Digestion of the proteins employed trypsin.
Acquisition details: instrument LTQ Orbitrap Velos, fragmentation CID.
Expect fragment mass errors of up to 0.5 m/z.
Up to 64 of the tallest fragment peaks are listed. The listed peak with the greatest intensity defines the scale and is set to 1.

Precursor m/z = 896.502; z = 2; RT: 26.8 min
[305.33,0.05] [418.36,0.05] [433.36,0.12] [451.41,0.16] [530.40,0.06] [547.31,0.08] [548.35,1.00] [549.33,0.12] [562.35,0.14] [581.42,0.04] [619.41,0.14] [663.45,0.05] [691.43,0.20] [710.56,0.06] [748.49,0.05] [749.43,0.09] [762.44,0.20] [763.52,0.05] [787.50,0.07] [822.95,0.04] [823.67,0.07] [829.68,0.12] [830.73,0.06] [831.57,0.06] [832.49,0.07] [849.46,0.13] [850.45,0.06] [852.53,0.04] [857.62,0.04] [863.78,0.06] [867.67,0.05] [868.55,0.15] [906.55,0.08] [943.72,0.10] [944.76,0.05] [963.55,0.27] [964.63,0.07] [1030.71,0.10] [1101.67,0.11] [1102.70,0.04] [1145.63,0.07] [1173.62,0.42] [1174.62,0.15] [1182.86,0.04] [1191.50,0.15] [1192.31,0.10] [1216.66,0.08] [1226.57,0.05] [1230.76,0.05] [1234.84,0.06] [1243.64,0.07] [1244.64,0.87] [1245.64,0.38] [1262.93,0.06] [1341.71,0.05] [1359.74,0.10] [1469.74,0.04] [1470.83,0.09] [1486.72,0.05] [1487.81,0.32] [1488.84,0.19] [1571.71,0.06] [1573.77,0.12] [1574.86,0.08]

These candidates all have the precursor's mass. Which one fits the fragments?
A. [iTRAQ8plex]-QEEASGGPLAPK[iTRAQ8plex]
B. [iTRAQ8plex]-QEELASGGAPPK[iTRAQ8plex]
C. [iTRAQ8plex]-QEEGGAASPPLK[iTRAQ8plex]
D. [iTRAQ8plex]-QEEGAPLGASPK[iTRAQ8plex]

It is A, [iTRAQ8plex]-QEEASGGPLAPK[iTRAQ8plex]. For the b and y ions, the match counts are 19 for A, 11 for B, 9 for C and 12 for D.

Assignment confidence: secure
Marked peaks: 433.36 b1+ or y1-H2O+, 451.41 y1+, 530.40 y2-H2O+, 548.35 y2+, 549.33 y2+ iso1, 562.35 b2+, 619.41 y3+, 663.45 a3+, 691.43 b3+, 762.44 b4+, 763.52 b4+ iso1, 829.68 y5+, 830.73 y5+ iso1, 832.49 b5-NH3+, 849.46 b5+, 850.45 b5+ iso1, 868.55 y6-H2O+, 906.55 b6+, 943.72 y7+, 944.76 y7+ iso1, 963.55 b7+, 964.63 b7+ iso1, 1030.71 y8+, 1101.67 y9+, 1102.70 y9+ iso1, 1145.63 a9+, 1173.62 b9+, 1174.62 b9+ iso1, 1216.66 a10+, 1226.57 b10-H2O+, 1230.76 y10+, 1244.64 b10+, 1245.64 b10+ iso1, 1341.71 b11+, 1359.74 y11+